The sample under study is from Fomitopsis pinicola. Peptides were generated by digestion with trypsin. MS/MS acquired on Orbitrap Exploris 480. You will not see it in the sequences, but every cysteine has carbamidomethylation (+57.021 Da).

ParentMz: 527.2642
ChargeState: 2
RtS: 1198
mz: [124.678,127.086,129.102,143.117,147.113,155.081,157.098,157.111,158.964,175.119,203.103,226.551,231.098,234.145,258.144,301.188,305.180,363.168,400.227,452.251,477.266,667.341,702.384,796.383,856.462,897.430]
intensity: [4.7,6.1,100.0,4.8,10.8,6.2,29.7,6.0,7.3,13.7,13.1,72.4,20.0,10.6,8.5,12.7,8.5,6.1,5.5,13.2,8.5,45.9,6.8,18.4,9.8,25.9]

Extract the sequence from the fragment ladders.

The precursor is at m/z 527.2642, its charge is 2+, and its neutral mass is 1052.514 Da.

Start at 19.018 (water plus a proton) and follow the y series from the C-terminus:
y1 147.113: +128.095 = K
y2 234.145: +87.032 = S
y3 305.180: +71.035 = A
y4 452.251: +147.071 = F
y6 667.341: +215.090 = a mass that would fit N + T, or Q + S
y7 796.383: +129.042 = E
y8 897.430: +101.047 = T
From: last y ion; to: whole peptide (MH+); difference: 156.09 = a mass that would fit R, or G + V

Starting from a proton (1.007), the b series reads from the N-terminus:
b? 157.098: +156.091 = a mass that would fit R, or G + V
b? 258.144: +101.046 = T

From these steps alone: [156.091 Da]TE[215.090 Da]FASK.

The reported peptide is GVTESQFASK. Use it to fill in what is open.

The gap of 156.091 is GV, calculated 156.090.
The gap of 215.090 is SQ, calculated 215.091.
Peptide mass: 1052.514 Da (calculated).

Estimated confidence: confident
Fragment ions: a2 129.102; y1 147.113; b2 157.098; internal TE-CO 203.103; internal TE 231.098; y2 234.145; b3 258.144; y3 305.180; internal SQF 363.168; y4 452.251; y6 667.341; y7 796.383; y8 897.430